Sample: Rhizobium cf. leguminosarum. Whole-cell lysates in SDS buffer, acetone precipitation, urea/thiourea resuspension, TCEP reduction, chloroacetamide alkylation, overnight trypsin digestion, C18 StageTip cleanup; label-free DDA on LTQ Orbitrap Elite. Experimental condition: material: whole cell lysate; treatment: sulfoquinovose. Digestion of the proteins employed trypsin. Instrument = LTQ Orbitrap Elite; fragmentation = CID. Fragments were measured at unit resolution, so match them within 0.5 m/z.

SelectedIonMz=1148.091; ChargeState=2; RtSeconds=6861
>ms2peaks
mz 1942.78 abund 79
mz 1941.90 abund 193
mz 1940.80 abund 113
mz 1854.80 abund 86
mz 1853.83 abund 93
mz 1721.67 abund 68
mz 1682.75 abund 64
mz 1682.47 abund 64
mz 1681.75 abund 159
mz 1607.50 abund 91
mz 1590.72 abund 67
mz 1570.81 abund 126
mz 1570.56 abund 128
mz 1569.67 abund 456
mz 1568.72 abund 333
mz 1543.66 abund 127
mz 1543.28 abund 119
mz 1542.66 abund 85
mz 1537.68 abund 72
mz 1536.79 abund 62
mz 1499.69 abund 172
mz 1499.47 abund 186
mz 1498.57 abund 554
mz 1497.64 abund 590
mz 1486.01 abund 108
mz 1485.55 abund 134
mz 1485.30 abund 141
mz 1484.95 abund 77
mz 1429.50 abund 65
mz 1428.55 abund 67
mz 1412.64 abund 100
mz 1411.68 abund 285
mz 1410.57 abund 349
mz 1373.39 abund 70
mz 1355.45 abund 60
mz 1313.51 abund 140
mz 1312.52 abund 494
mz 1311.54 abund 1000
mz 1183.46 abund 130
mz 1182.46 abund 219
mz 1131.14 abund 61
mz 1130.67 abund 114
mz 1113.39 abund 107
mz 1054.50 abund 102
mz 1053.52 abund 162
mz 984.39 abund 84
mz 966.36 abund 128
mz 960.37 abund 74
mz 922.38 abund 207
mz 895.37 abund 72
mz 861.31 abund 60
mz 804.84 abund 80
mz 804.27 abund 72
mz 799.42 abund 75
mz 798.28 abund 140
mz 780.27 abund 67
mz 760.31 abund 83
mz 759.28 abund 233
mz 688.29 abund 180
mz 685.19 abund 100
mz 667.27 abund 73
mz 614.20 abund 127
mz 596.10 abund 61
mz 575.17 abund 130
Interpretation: IGAISGDLASVEEMYALSELVK
Estimated confidence: very high, 98%
Modifications: none | Share of listed intensity explained: 66% | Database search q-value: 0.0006 | Measured neutral mass: 2294.167 Da
Fragment matches: 575.17: y5, 688.29: y6, 759.28: y7, 922.38: y8, 1053.52: y9, 1182.46: y10, 1311.54: y11, 1410.57: y12, 1497.64: y13, 1568.72: y14, 1681.75: y15, 1853.83: y17, 1940.80: y18, 614.20: b7, 798.28: b9, 984.39: b11, 1113.39: b12, 1373.39: b14, 1536.79: b15, 1607.50: b16, 596.10: b7-H2O, 780.27: b9-H2O, 966.36: b11-H2O, 1355.45: b14-H2O, 760.31: y7 iso1, 799.42: b9 iso1, 1054.50: y9 iso1, 1183.46: y10 iso1, 1312.52: y11 iso1, 1411.68: y12 iso1, 1498.57: y13 iso1, 1537.68: b15 iso1, 1854.80: y17 iso1